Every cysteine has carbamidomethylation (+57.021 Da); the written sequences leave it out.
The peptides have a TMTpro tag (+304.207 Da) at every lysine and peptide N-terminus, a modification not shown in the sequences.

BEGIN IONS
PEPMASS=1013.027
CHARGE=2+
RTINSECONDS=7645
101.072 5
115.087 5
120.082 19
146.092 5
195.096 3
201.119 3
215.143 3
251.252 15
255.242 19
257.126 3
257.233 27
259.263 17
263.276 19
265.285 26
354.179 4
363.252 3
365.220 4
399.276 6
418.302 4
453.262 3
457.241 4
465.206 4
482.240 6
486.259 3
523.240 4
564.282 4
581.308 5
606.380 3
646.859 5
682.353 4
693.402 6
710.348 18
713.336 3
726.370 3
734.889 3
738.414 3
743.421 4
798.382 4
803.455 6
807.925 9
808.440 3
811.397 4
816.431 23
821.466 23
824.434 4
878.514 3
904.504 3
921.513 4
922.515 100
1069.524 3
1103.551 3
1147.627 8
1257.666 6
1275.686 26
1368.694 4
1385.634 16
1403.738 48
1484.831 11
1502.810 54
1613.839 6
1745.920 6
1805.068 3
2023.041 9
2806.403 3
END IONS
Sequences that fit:
* LSTSQTPQQQVELFD (99%)
PTMs: only the fixed ones; Formula: C82[13C]7H142N20[15N]2O31; Calculated mass: 2024.0387 Da; Backbone bonds with an ion: 9 of 14; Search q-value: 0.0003; Order taken from the database: S2-T3, P7-Q8, E12-D15
Ions assigned: imm. Q = 101.072, imm. F = 120.082, internal QQ = 257.126, internal PQQ = 354.179, b(1) = 418.302, y(4) = 523.240, internal PQQQV = 581.308, b(3) = 606.380, b(4) = 693.402, internal PQQQVE = 710.348, b(5)-H2O = 803.455, b(5) = 821.466, b(6)-H2O = 904.504, b(6) = 922.515, y(9) = 1103.551, b(8) = 1147.627, b(9)-H2O = 1257.666, b(9) = 1275.686, b(10) = 1403.738, b(11) = 1502.810, b(12)-H2O = 1613.839

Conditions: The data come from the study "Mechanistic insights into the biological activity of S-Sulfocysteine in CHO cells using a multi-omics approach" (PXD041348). The sample derives from Cricetulus griseus. Experimental condition: run type: fraction series; strain: CHO-K1 GS; material: cells; extract: tryptic peptides, high pH reversed-phase fraction; fraction: fraction 2. Protease used: trypsin. Data acquired on timsTOF Pro.